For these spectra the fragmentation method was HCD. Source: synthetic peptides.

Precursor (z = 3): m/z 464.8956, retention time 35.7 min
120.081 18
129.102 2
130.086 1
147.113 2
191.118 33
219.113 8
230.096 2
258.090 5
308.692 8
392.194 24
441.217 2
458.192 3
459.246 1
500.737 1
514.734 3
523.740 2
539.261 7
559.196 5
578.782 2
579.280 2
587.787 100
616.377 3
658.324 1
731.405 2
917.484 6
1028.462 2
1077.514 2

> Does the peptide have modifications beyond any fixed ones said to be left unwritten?
Yes; carbamidomethylation on C4.

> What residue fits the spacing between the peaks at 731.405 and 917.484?
Gap: 186.079 | Match: tryptophan (W) | Residue mass: 186.079

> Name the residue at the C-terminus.
K, that is, lysine.

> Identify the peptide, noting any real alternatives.
1. AFPC(+57.02)WDERAIK [high, 99%]

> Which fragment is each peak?
120.081 immonium F | 129.102 y1-H2O | 130.086 y1-NH3 | 147.113 y1 | 191.118 a2 | 219.113 b2 | 230.096 internal-PC(+57.02)-CO | 258.090 internal-PC(+57.02) | 308.692 y5^2+ | 392.194 y9^3+ | 441.217 y10^3+ | 459.246 y7^2+ | 539.261 y8^2+ | 559.196 internal-PC(+57.02)WD | 578.782 y9-H2O^2+ | 579.280 y9-NH3^2+ | 587.787 y9^2+ | 616.377 y5 | 731.405 y6 | 917.484 y7 | 1077.514 y8